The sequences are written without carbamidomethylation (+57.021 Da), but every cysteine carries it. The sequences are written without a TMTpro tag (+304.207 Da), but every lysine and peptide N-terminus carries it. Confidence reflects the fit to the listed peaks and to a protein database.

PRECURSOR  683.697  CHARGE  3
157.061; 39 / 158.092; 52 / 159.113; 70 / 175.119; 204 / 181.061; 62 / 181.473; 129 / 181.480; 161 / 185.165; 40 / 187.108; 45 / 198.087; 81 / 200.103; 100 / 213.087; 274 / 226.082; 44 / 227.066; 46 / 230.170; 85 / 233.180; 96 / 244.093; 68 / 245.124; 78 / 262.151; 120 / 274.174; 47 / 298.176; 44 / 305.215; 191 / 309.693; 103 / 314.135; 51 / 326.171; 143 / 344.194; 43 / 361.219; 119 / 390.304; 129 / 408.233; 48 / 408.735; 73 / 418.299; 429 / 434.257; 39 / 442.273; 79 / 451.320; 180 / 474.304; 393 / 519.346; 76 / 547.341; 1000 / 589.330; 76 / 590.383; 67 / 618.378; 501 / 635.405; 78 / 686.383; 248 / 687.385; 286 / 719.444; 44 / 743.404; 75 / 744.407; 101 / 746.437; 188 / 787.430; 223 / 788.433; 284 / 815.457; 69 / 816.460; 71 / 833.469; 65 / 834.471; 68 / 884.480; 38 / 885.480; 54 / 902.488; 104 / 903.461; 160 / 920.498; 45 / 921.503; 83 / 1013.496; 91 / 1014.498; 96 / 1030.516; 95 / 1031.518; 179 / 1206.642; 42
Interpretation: LEAQSSVQDTPDIVSR
Posterior probability: 99%
Other possibilities: n/a
Chemical formula: C80[13C]7H146N22[15N]2O32
Calculated monoisotopic mass: 2048.0711 Da
Intensity explained: 66%
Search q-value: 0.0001
Species: Mus musculus
Residues whose order the peaks leave open: Q8-D9
Fragment ions:
157.061; 39 <none> / 158.092; 52 <y(1)-NH3> / 159.113; 70 <int. SV-CO> / 175.119; 204 <y(1)> / 181.061; 62 <none> / 181.473; 129 <none> / 181.480; 161 <none> / 185.165; 40 <none> / 187.108; 45 <int. SV> / 198.087; 81 <none> / 200.103; 100 <int. AQ> / 213.087; 274 <int. PD> / 226.082; 44 <none> / 227.066; 46 <none> / 230.170; 85 <none> / 233.180; 96 <none> / 244.093; 68 <int. QD> / 245.124; 78 <y(2)-NH3> / 262.151; 120 <y(2)> / 274.174; 47 <none> / 298.176; 44 <none> / 305.215; 191 <intact tag> / 309.693; 103 <none> / 314.135; 51 <int. DTP> / 326.171; 143 <int. PDI> / 344.194; 43 <y(3)-NH3> / 361.219; 119 <y(3)> / 390.304; 129 <a(1)> / 408.233; 48 <none> / 408.735; 73 <none> / 418.299; 429 <b(1)> / 434.257; 39 <none> / 442.273; 79 <none> / 451.320; 180 <none> / 474.304; 393 <y(4)> / 519.346; 76 <a(2)> / 547.341; 1000 <b(2)> / 589.330; 76 <y(5)> / 590.383; 67 <a(3)> / 618.378; 501 <b(3)> / 635.405; 78 <none> / 686.383; 248 <y(6)> / 687.385; 286 <none> / 719.444; 44 <none> / 743.404; 75 <none> / 744.407; 101 <none> / 746.437; 188 <b(4)> / 787.430; 223 <y(7)> / 788.433; 284 <none> / 815.457; 69 <b(5)-H2O> / 816.460; 71 <b(5)-H2O isotope> / 833.469; 65 <b(5)> / 834.471; 68 <b(5) isotope> / 884.480; 38 <none> / 885.480; 54 <none> / 902.488; 104 <b(6)-H2O> / 903.461; 160 <none> / 920.498; 45 <b(6)> / 921.503; 83 <none> / 1013.496; 91 <y(9)-NH3> / 1014.498; 96 <y(9)-NH3 isotope> / 1030.516; 95 <y(9)> / 1031.518; 179 <none> / 1206.642; 42 <none>

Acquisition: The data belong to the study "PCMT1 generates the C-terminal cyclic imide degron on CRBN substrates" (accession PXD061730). Organisms in this study: Homo sapiens and Mus musculus. Conditions of this sample: run type: fraction series; material: hippocampus; tmt channels: wild type and Crbn knockout mice (4 each); fraction: 14. The sample was digested using trypsin. Fragment spectra were generated by HCD and measured on Orbitrap Eclipse.